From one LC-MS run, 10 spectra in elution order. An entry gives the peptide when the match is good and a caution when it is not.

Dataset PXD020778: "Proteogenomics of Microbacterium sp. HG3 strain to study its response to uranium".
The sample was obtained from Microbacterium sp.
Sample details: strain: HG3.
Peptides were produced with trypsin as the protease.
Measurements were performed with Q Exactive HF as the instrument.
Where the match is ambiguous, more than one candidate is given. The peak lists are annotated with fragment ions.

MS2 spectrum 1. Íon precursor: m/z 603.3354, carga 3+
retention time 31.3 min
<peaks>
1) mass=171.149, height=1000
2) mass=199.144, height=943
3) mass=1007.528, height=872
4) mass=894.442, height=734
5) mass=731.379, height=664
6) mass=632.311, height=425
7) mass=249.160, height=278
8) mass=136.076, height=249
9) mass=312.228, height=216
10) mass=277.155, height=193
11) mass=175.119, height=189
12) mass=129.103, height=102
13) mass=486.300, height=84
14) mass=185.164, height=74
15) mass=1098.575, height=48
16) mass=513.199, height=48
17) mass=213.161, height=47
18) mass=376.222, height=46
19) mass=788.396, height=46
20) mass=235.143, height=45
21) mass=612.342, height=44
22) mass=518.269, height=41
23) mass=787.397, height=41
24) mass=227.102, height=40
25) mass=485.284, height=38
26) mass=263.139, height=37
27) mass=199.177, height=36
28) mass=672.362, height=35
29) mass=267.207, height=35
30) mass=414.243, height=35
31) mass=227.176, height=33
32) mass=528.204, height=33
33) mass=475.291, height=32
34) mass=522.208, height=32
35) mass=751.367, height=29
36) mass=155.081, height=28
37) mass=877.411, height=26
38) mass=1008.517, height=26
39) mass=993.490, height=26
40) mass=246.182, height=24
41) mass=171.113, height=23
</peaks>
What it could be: no confident match

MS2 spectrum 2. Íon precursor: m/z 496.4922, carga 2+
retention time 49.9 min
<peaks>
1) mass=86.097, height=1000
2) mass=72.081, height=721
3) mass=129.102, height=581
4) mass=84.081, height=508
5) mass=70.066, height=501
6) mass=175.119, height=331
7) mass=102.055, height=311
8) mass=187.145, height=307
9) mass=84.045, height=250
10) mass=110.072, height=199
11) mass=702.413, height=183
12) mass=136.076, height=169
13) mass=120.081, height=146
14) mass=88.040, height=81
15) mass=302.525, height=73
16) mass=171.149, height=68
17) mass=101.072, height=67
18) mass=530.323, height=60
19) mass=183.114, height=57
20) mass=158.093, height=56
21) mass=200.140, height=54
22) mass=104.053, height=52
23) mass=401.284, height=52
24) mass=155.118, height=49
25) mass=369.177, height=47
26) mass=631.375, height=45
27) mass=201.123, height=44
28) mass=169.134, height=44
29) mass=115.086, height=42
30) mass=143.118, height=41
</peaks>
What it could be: unassigned

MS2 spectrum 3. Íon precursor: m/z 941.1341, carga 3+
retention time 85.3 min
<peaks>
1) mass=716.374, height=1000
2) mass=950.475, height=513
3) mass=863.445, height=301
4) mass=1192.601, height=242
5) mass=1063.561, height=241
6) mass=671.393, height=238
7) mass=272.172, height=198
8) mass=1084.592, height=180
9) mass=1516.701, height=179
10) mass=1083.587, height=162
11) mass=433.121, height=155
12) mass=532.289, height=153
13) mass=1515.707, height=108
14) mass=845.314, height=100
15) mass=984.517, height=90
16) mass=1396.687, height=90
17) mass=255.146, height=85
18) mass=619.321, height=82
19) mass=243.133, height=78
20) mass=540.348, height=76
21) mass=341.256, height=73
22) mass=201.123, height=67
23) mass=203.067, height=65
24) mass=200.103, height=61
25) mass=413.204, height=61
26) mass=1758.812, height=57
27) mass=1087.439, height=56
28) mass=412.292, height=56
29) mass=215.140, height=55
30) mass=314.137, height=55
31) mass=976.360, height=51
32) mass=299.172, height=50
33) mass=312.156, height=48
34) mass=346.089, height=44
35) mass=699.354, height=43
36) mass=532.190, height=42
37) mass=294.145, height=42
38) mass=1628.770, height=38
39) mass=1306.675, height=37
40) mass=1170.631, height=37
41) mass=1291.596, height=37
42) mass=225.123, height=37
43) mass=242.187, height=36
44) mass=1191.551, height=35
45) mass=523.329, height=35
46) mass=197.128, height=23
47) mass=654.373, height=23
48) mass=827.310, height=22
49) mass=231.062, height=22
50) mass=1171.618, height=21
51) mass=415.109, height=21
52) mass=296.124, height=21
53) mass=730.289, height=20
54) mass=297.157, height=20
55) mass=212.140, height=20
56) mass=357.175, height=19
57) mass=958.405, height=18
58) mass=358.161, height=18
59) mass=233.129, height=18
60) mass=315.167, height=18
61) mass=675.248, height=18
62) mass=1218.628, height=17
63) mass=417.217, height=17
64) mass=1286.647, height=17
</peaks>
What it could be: no reliable match

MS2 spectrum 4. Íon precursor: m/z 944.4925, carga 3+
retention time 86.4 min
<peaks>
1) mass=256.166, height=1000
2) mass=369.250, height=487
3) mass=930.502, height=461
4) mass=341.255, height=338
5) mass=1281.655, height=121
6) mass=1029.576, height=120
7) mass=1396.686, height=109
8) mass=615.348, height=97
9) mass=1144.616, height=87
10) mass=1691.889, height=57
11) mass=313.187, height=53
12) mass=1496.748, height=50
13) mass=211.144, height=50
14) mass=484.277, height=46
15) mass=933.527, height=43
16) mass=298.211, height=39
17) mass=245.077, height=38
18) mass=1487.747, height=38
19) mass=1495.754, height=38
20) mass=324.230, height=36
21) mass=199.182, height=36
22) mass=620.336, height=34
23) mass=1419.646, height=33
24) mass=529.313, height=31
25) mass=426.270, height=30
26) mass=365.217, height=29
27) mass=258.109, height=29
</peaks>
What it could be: not identified

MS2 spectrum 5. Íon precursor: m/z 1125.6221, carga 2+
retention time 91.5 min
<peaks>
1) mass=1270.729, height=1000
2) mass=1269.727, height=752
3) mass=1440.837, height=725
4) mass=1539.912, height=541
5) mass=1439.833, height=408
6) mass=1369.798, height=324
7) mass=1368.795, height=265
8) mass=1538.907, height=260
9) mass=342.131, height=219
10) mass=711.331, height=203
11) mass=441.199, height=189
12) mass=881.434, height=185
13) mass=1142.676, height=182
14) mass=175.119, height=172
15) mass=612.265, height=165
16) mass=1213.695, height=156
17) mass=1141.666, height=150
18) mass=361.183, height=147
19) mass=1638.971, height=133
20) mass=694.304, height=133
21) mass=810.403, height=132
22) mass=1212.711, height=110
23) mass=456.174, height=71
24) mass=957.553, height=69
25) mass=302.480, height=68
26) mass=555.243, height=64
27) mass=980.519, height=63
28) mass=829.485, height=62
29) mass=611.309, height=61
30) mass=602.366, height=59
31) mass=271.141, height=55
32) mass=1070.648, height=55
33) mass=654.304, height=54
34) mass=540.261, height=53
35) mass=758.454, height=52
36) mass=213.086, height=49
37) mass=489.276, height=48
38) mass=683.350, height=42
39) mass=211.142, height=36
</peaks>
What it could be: unidentified

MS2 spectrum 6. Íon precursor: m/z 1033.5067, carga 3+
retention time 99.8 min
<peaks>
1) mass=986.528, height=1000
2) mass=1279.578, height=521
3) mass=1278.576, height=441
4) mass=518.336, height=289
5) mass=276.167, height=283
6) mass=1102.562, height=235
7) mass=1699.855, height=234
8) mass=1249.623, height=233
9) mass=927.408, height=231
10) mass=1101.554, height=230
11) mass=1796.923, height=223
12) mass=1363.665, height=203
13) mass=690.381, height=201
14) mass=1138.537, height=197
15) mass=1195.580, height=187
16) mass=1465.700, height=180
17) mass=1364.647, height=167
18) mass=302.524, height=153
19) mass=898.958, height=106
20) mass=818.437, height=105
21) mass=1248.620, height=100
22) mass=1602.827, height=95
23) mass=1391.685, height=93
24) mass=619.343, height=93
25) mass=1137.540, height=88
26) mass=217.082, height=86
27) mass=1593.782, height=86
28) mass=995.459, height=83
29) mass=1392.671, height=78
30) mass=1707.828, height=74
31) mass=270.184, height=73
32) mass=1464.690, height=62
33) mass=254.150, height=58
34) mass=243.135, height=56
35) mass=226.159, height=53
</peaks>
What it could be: unknown
Part of the spectrum fits: AKGFDTFC(cam)PLGPVIETDFDPAQATIETR (3+, m/z 1032.84): y2 (276.17), y5 (619.34), y6 (690.38), y7 (818.44), b8 (927.41), y9 (986.53), y10 (1101.55), b10 (1137.54), y11 (1248.62), y13 (1464.69)

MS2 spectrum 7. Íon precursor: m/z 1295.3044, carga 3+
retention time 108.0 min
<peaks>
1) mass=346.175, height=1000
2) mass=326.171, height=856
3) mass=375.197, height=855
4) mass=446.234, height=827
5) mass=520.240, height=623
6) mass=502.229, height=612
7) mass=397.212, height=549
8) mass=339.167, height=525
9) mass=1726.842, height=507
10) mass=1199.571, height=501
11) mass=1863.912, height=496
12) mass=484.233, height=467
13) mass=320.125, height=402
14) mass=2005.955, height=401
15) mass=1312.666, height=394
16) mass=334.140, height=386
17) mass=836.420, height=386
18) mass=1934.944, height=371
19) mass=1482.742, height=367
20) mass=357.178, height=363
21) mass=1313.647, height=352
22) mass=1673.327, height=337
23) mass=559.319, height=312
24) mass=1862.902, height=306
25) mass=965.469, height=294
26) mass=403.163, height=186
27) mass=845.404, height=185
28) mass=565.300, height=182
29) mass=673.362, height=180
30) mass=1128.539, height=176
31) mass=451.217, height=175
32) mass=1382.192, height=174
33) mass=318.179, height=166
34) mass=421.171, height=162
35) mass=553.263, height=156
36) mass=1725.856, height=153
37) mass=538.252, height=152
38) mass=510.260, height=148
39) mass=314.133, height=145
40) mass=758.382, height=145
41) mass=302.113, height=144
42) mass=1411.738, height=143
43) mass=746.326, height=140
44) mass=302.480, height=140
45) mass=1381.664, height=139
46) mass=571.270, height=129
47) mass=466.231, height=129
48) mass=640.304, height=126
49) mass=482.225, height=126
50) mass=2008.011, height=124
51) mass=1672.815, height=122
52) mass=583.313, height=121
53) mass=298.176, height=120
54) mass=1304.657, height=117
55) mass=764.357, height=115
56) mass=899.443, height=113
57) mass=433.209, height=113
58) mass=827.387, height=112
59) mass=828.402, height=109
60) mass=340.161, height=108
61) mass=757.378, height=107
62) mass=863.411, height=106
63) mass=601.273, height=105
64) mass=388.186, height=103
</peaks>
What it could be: unknown
Part of the spectrum fits: VTYSSPEVASVGVTEEAAVAAHGADAVIAYEYNLAGNGK (3+, m/z 1294.30): y3 (318.18), y4 (375.20), y5 (446.23), b4 (451.22), b5 (538.25), y6 (559.32), y7 (673.36), b8 (863.41), y9 (965.47), y10 (1128.54), y11 (1199.57), y18 (1862.90)

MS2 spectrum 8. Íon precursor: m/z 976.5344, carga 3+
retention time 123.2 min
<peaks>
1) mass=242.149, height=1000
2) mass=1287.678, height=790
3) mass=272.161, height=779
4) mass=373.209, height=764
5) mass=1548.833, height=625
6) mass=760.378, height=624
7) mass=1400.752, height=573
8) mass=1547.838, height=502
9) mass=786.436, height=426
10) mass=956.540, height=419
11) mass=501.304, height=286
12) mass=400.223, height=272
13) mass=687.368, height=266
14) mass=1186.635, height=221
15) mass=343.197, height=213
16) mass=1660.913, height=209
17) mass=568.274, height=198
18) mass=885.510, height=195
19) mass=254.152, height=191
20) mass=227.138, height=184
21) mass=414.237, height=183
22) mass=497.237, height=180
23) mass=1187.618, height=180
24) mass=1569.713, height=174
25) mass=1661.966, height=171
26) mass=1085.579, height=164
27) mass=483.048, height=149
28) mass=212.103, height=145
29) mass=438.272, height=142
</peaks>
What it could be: no reliable match

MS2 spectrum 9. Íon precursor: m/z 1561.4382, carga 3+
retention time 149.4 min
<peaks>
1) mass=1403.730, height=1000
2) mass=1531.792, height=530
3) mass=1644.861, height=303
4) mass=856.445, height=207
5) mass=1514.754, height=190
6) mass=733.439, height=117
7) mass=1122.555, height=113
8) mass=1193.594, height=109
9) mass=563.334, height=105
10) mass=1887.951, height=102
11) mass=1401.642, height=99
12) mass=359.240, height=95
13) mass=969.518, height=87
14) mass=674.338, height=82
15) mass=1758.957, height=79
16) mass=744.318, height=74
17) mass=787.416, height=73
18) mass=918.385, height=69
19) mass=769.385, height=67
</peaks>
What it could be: no confident match

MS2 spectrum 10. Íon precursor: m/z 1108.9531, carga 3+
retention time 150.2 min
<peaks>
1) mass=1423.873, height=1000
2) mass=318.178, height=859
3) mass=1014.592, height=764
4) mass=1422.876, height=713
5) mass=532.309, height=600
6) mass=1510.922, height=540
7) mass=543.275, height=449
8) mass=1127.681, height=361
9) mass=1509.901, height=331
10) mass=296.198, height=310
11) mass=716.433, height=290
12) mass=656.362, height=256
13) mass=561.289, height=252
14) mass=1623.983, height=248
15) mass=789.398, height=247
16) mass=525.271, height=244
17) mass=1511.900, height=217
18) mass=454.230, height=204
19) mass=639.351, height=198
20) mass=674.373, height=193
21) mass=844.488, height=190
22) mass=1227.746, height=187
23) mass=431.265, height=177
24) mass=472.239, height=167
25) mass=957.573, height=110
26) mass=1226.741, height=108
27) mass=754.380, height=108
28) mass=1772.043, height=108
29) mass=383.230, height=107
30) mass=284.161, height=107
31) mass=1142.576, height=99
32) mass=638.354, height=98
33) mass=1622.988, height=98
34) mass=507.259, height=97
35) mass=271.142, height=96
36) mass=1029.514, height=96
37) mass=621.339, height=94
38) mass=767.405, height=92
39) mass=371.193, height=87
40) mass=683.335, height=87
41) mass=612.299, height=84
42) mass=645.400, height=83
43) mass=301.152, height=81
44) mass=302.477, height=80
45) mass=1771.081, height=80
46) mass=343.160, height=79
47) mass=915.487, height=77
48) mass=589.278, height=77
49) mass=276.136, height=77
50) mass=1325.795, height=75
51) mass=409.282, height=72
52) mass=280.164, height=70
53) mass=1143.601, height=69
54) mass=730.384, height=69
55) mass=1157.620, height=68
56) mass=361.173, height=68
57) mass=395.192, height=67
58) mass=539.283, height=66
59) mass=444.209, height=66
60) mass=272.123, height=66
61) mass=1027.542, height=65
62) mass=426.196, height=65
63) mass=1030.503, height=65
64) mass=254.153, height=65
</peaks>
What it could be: no peptide assigned